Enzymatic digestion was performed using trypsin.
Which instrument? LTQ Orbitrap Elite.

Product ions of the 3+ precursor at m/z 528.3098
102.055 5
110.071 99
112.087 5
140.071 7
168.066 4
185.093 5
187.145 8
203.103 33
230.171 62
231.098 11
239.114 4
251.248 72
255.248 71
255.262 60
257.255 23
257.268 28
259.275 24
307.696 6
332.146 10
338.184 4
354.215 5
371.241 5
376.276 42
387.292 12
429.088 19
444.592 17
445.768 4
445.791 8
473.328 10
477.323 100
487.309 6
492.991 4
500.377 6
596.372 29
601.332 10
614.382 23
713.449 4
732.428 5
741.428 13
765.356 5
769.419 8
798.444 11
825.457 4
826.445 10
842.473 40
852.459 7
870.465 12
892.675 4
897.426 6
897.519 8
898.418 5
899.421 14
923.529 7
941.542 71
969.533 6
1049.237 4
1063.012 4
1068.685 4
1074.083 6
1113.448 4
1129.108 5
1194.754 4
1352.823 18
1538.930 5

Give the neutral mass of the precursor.
1581.908 Da; that is (m/z − 1.00728) times 3.

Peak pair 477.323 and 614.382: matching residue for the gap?
The gap equals 137.059 and corresponds to histidine (H), which has a residue mass of 137.059.

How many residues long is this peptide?
It contains 12 residues.

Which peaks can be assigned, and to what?
102.055 Imm-E, 110.071 Imm-H, 112.087 Imm-R-NH3, 203.103 a2, 230.171 intact tag, 231.098 b2, 307.696 y3++, 332.146 b3, 338.184 int(TVH), 371.241 int(TIR), 376.276 y1, 477.323 y2, 596.372 y3-H2O, 601.332 b5, 614.382 y3, 713.449 y4, 732.428 y11-H2O++, 741.428 y11++, 769.419 b7, 842.473 a8, 852.459 b8-H2O, 870.465 b8, 941.542 a9, 969.533 b9, 1352.823 y10

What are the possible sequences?
TETIRPATVHTK(tmt)
Estimated confidence: 0.99
Competing matches: none

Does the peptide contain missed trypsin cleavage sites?
No site was missed.

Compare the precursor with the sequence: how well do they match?
The error is +2.2 ppm, given a calculated m/z of 528.3087.